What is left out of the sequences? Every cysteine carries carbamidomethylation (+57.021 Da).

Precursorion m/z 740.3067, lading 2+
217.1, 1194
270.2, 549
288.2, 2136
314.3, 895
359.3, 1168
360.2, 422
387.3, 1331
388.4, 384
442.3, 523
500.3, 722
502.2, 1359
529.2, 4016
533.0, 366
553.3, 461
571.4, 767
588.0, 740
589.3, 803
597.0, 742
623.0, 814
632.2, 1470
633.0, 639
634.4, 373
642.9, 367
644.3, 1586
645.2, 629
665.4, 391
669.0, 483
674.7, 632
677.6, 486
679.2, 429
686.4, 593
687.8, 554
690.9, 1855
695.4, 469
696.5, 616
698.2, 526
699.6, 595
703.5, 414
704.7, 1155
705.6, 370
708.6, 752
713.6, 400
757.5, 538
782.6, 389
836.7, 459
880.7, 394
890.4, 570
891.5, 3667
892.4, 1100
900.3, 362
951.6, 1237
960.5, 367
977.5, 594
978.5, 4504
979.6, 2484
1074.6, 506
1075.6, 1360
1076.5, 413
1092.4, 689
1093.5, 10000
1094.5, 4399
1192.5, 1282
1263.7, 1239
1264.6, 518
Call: SEAVDSCSDSQER[+10.0083] [firm, 99%]
Formula: C48[13C]6H88N14[15N]4O28S | Mass error: +11.5 ppm | Explained intensity: 70% | Species: Mus musculus | Measured neutral mass: 1478.599 Da | Residues the ladder does not order: S1-E2, C7-S8, E12-R13
Peak labels:
217.1	b2
270.2	b3-18
288.2	b3
314.3	y2
359.3	a4
387.3	b4
388.4	b4 iso1
442.3	y3
502.2	b5
529.2	y4
571.4	b6-18
589.3	b6
597.0	y10(2+)
632.2	y11(2+)
644.3	y5
645.2	y5 iso1
891.5	y7
892.4	y7 iso1
951.6	b9
960.5	y8-18
978.5	y8
979.6	y8 iso1
1093.5	y9
1094.5	y9 iso1
1192.5	y10
1263.7	y11
1264.6	y11 iso1

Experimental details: Taxon: Mus musculus. Proteolysis: trypsin. Setup: LTQ Orbitrap Velos, CID. MS2 resolution: low (0.5 m/z tolerance).